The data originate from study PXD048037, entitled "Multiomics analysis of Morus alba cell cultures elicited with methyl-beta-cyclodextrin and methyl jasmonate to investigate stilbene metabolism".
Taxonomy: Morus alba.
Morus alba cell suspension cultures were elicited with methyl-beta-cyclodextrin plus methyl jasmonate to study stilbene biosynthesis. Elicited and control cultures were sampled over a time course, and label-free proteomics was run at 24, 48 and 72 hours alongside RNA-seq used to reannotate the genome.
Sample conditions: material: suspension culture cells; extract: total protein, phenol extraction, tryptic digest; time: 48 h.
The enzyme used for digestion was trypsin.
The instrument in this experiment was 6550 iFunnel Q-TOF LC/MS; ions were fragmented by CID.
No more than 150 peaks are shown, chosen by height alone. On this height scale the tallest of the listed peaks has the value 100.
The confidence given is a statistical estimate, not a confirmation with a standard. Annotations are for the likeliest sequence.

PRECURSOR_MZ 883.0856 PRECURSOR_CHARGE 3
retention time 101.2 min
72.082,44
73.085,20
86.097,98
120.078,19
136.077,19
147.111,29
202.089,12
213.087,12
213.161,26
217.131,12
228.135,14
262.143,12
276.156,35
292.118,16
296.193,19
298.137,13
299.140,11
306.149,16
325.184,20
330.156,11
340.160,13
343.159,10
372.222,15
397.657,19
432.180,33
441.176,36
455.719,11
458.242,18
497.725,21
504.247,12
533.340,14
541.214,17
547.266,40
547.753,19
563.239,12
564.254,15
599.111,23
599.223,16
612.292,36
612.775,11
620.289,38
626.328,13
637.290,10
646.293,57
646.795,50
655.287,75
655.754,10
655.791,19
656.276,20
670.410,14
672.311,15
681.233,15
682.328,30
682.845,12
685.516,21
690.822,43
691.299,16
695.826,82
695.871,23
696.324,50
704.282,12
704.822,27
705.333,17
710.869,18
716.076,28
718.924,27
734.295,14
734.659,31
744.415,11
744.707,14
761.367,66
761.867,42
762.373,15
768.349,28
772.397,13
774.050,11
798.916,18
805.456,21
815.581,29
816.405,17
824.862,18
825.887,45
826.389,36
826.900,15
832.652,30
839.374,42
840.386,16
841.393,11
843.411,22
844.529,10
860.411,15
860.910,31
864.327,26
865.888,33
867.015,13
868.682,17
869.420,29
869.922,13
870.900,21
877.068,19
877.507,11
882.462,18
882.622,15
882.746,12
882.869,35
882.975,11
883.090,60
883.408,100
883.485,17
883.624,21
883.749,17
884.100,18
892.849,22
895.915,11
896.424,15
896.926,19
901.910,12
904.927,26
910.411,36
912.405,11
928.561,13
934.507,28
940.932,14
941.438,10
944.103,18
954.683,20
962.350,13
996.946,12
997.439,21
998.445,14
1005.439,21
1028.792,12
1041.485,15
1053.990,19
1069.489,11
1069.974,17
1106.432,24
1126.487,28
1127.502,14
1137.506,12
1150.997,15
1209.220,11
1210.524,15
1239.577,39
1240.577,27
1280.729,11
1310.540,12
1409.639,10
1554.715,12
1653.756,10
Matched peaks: 72.08 (Imm-V), 86.10 (Imm-L/I), 136.08 (Imm-Y), 147.11 (y1), 213.16 (LV internal), 276.16 (y2), 397.66 (b6²⁺), 432.18 (b7-H2O²⁺), 441.18 (b7²⁺), 497.73 (b8²⁺), 547.27 (b9²⁺), 620.29 (y11²⁺), 646.29 (b11-H2O²⁺), 646.80 (b11-H2O²⁺ 13C), 655.29 (b11²⁺), 655.79 (b11²⁺ 13C), 681.23 (b5), 695.83 (b12-H2O²⁺), 696.32 (b12-H2O²⁺ 13C), 704.82 (b12²⁺), 761.37 (b13²⁺), 761.87 (b13²⁺ 13C), 762.37 (b13²⁺ 13C2), 768.35 (y6), 825.89 (b14²⁺), 826.39 (b14²⁺ 13C), 839.37 (y7), 860.41 (b15-H2O²⁺), 860.91 (b15-NH3²⁺), 864.33 (b7-NH3), 869.42 (b15²⁺), 869.92 (b15²⁺ 13C), 877.07 (prec-H2O³⁺), 895.92 (b16-H2O²⁺), 896.42 (b16-NH3²⁺), 896.93 (b16-NH3²⁺ 13C), 904.93 (b16²⁺), 910.41 (y8), 997.44 (y9), 998.45 (y9 13C), 1041.49 (y19²⁺), 1069.49 (b19²⁺), 1126.49 (y10), 1151.00 (b20²⁺), 1239.58 (y11), 1240.58 (y11 13C), 1554.72 (y14), 1653.76 (y15)
Match: C(pyrocam)REHDLSLVESVLESAAEEYAEK - medium, 70%